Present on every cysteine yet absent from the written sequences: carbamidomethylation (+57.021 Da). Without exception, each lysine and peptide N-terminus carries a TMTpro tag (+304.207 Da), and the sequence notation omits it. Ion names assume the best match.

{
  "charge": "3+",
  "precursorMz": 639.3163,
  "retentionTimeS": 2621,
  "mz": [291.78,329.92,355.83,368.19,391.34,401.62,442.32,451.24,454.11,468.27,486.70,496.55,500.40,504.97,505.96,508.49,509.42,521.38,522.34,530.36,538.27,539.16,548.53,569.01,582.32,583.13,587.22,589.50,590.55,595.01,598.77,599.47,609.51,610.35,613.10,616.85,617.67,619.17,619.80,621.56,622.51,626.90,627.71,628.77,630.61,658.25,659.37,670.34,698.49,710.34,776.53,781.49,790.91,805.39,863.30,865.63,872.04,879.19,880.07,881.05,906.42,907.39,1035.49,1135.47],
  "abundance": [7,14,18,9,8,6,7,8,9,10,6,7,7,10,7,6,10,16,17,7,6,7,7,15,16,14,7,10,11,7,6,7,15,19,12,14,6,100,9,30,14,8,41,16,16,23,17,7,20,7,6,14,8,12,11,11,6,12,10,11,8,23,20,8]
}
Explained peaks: 521.38 = y3+ +QW(+31.99)R | 658.25 = y4+ +H | 329.92 = y4++ | 805.39 = y5+ +F | 906.42 = y6+ +T | 454.11 = y6++ | 1135.47 = y8+ +TQ | 468.27 = b1+ +Y | 582.32 = b2+ +N | 710.34 = b3+ +Q | 781.49 = b4+ +A | 698.49 = b9++
Rank 1: YNQATQTFHQW(+31.99)R
Confidence: 85%
PTMs: dioxidation on W11 | Calculated mass: 1914.9297 Da | Matched intensity: 19% | Bond coverage: 8 of 11 | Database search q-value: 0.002 | Organism: Homo sapiens | Order taken from the database: T5-Q6, Q10-R12

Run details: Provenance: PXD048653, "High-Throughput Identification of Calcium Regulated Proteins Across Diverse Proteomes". The sample was sourced from Homo sapiens. The sample: strain: HEK293T; material: cell lysate, soluble fraction after heating; treatment: thermal gradient 42-62 °C (PISA); fraction: 3. Enzyme used for proteolysis: trypsin. Mass spectrometer Orbitrap Eclipse, fragmentation CID. Expect fragment mass errors of up to 0.5 m/z.